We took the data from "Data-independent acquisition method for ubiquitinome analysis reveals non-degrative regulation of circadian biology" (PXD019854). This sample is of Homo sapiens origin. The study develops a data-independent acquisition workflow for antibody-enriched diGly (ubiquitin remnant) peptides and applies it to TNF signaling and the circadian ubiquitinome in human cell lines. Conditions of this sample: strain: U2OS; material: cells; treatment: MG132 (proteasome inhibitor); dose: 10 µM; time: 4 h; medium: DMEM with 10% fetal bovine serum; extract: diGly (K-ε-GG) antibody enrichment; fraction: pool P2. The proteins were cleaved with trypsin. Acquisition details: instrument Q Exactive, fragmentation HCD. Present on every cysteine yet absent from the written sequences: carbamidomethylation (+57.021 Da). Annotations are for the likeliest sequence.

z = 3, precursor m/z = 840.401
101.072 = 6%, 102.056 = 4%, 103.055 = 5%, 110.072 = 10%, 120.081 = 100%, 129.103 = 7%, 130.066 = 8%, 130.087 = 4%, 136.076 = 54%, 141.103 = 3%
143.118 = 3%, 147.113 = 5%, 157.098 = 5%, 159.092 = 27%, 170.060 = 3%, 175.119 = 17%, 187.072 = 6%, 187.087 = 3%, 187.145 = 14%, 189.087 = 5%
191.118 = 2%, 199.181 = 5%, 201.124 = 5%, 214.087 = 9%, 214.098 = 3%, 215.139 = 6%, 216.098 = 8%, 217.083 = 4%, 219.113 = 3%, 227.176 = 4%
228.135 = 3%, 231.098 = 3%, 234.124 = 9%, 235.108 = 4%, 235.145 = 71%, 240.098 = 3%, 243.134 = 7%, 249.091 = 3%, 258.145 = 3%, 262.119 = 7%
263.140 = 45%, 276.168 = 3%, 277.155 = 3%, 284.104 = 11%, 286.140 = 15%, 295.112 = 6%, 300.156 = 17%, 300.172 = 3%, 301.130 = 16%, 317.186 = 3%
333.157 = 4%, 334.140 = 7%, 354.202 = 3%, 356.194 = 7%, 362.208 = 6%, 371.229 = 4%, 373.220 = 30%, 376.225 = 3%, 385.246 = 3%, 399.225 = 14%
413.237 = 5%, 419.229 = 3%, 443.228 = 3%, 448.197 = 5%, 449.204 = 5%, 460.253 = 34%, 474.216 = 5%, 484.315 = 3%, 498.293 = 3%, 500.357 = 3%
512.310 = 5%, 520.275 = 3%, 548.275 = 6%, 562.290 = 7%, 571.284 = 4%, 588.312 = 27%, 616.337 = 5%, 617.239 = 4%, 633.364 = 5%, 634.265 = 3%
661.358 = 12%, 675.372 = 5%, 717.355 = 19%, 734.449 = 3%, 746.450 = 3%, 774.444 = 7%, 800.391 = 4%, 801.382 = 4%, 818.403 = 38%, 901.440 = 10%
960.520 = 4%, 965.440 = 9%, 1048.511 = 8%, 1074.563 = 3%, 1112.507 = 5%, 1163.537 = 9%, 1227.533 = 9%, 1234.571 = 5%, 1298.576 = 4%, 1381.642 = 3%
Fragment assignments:
m/z 175.119: y_1 +R
m/z 276.168: y_2 +T
m/z 373.220: y_3 +P
m/z 460.253: y_4 +S
m/z 588.312: y_5 +Q
m/z 717.355: y_6 +E
m/z 818.403: y_7 +T
m/z 965.440: y_8 +M[Oxidation]
m/z 1112.507: y_9 +F
m/z 1227.533: y_10 +D
m/z 1298.576: y_11 +A
m/z 263.140: b_2 +YV
m/z 362.208: b_3 +V
m/z 419.229: b_4 +G
m/z 548.275: b_5 +E
m/z 661.358: b_6 +L
m/z 774.444: b_7 +I
m/z 960.520: b_8 +W
m/z 1074.563: b_9 +N
m/z 356.194: y_3-NH3
m/z 443.228: y_4-NH3
m/z 571.284: y_5-NH3
m/z 800.391: y_7-H2O
m/z 801.382: y_7-NH3
m/z 901.440: y_8-CH4SO
m/z 474.216: y_8-H2O++
m/z 1048.511: y_9-CH4SO
m/z 1163.537: y_10-CH4SO
m/z 1234.571: y_11-CH4SO
m/z 1381.642: y_12-CH4SO
m/z 235.145: a_2
m/z 520.275: a_5
m/z 633.364: a_6
m/z 746.450: a_7
m/z 129.103: int. VG-CO
m/z 157.098: int. VG
m/z 187.072: int. GE
m/z 191.118: int. FA-CO
m/z 199.181: int. LI-CO
m/z 215.139: int. EL-CO
m/z 216.098: int. QS
m/z 219.113: int. FA
m/z 227.176: int. LI
m/z 231.098: int. TE
m/z 234.124: int. NF-CO
m/z 243.134: int. EL
m/z 249.091: int. M[Oxidation]T
m/z 262.119: int. NF
m/z 286.140: int. VGE
m/z 295.112: int. FM[Oxidation]
m/z 300.156: int. GEL
m/z 300.172: int. IW
m/z 301.130: int. WN
m/z 333.157: int. NFA
m/z 334.140: int. FAD
m/z 399.225: int. VGEL
m/z 413.237: int. GELI
m/z 448.197: int. WNF
m/z 101.072: immonium Q
m/z 102.056: immonium E
m/z 120.081: immonium F
m/z 136.076: immonium Y
m/z 159.092: immonium W
Proposed peptide: YVVGELIWNFADFM[Oxidation]TEQSPTR (confident)
PTMs: oxidation on M14
Matched intensity: 82%
Bond coverage: 19 of 20